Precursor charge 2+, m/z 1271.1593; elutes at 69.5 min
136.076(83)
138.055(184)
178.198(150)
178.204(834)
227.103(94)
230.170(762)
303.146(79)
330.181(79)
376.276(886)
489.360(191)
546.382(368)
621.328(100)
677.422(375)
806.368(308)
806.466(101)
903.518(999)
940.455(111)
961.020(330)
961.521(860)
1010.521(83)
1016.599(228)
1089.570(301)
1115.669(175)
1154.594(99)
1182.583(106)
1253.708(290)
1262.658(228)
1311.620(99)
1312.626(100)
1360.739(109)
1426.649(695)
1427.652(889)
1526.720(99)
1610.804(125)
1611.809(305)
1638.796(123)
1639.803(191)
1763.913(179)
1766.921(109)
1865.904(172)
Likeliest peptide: FSIASDYRLEEDVLPEMGIK[TMT6plex] 99%
Modified residues: a TMT 6/10/11-plex tag on K20 | Mass error: +0.2 ppm | Bonds covered: 12 of 19 | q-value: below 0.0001 | Protein match: Serine (or cysteine) peptidase inhibitor, clade A, member 3K (Serpina3k, A0A0R4J0I1) | Location: 315-334 | Protein's organism: Mus musculus | Precursor neutral mass: 2540.304 Da
Annotated peaks:
136.076(83) [imm(Y)]
138.055(184) [?]
178.198(150) [?]
178.204(834) [?]
227.103(94) [internal PE]
230.170(762) [cleaved tag]
303.146(79) [?]
330.181(79) [b3-18]
376.276(886) [y1]
489.360(191) [y2]
546.382(368) [y3]
621.328(100) [?]
677.422(375) [y4]
806.368(308) [?]
806.466(101) [y5]
903.518(999) [y6]
940.455(111) [b8]
961.020(330) [y14(2+)]
961.521(860) [?]
1010.521(83) [?]
1016.599(228) [y7]
1089.570(301) [?]
1115.669(175) [y8]
1154.594(99) [?]
1182.583(106) [b10]
1253.708(290) [?]
1262.658(228) [p-17(2+)]
1311.620(99) [b11]
1312.626(100) [b11+i]
1360.739(109) [?]
1426.649(695) [b12]
1427.652(889) [b12+i]
1526.720(99) [?]
1610.804(125) [a14]
1611.809(305) [?]
1638.796(123) [b14]
1639.803(191) [b14+i]
1763.913(179) [?]
1766.921(109) [?]
1865.904(172) [?]

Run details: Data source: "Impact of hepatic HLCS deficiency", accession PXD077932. The sample comes from Mus musculus. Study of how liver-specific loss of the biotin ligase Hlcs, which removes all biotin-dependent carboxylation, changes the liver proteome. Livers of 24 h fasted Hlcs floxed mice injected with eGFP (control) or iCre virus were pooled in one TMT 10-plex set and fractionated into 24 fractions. The sample: run type: fraction series; material: liver; genotype: Hlcs floxed; time: 24 h fasted; tmt mix: eGFP-injected control and iCre-injected Hlcs liver knockout; fraction: 14. Cleaved with trypsin. Tandem mass spectra were obtained on Orbitrap Fusion Lumos by means of HCD fragmentation.